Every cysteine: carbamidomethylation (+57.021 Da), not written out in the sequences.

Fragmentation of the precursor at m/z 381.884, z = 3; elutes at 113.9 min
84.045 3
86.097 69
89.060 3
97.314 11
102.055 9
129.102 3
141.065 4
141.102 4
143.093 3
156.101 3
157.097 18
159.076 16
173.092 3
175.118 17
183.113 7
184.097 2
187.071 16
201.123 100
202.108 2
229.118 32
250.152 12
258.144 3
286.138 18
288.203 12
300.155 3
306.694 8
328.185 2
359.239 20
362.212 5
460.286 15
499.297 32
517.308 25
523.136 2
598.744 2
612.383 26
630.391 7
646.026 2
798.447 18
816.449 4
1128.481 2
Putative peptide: DLVGELGTALR (confident, 99%)
Modifications: none | Backbone bonds with an ion: 8 of 10 | From protein: Tissue alpha-L-fucosidase (FUCA1, P04066) | Protein positions: 163-173 | Protein's organism: Homo sapiens | Precursor neutral mass: 1142.630 Da
Fragment annotation: [(175.118, "y1"), (288.203, "y2"), (359.239, "y3"), (460.286, "y4"), (517.308, "y5"), (630.391, "y6"), (816.449, "y8"), (229.118, "b2"), (328.185, "b3"), (499.297, "y5-H2O"), (250.152, "y5-H2O^2+"), (612.383, "y6-H2O"), (306.694, "y6-H2O^2+"), (798.447, "y8-H2O"), (201.123, "a2"), (129.102, "int VG-CO"), (141.065, "int GT-H2O"), (157.097, "int VG"), (159.076, "int GT"), (173.092, "int TA"), (187.071, "int GE"), (286.138, "int VGE"), (300.155, "int GEL"), (84.045, "immonium E-H2O"), (86.097, "immonium L/I"), (102.055, "immonium E")]

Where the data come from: Species: Homo sapiens. Conditions of this sample: material: colon mucosal biopsy (sigmoid colon); clinical group: healthy; treatment: snap frozen; time: 0 min before stabilization; method: label-free nanoLC-MS/MS, Q Exactive Plus, positive HCD. For digestion, trypsin was used. The experiment used HCD for fragmentation.